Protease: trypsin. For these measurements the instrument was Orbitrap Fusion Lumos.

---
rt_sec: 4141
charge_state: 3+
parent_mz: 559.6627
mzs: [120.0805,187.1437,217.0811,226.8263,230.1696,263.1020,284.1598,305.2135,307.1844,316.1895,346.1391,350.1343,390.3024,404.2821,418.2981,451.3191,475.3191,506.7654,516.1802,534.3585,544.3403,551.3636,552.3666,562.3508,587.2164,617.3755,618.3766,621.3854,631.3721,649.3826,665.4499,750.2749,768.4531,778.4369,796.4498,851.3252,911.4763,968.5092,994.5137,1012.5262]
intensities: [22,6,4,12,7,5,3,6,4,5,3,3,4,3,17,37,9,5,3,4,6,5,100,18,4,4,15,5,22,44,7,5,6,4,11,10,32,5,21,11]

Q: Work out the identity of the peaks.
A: y1 (451.3191), y2 (552.3666), y3 (665.4499), b1 (418.2981), b2 (475.3191), b3 (562.3508), b4 (649.3826), b5 (796.4498), b6 (911.4763), b7 (1012.5262), b3-H2O (544.3403), b4-H2O (631.3721), b5-H2O (778.4369), b7-H2O (994.5137), a1 (390.3024), a3 (534.3585), a4 (621.3854), a5 (768.4531), DT internal (217.0811), FD internal (263.1020), SFD internal (350.1343), imm(F) (120.0805), cleaved tag (305.2135)

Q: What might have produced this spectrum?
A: [+304.2071]-IGSSFDTITK[+304.2071], probability 0.99

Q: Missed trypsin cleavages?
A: The peptide contains none.

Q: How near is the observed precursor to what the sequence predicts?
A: Calc. m/z 559.6620, error +1.2 ppm.

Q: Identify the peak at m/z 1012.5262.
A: m/z 1012.5262 corresponds to b7, i.e. the first 7 residues (IGSSFDT), charge 1+.